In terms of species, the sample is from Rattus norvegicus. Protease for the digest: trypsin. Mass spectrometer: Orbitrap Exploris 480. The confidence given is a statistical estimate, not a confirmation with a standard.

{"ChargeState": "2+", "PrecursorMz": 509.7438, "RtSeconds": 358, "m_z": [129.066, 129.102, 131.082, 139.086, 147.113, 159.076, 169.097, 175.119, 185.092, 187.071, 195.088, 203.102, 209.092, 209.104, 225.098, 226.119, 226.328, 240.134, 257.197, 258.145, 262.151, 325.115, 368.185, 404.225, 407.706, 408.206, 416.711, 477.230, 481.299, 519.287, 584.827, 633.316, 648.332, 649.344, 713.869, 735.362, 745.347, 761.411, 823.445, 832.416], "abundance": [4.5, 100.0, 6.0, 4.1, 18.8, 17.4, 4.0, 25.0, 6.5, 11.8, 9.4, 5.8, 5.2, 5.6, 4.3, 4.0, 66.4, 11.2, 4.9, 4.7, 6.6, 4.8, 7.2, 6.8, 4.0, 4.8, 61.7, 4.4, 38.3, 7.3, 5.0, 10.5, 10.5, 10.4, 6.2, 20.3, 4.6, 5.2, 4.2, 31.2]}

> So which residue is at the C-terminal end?
R, that is, arginine.

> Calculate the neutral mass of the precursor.
Computed: 1017.473 Da. Method: (m/z − 1.00728) × 2.

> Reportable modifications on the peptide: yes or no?
No, none to report.

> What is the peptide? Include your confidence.
GEPSEKESR [0.99]

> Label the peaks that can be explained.
- y7^2+, 416.711
- y7, 832.416
- y1, 175.119
- y6, 735.362
- a2, 159.076
- b2, 187.071
- y5, 648.332
- y4, 519.287
- y6^2+, 368.185
- y2, 262.151
- y7-H2O^2+, 407.706

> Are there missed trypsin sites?
Yes, 1; the enzyme did not cut after K6.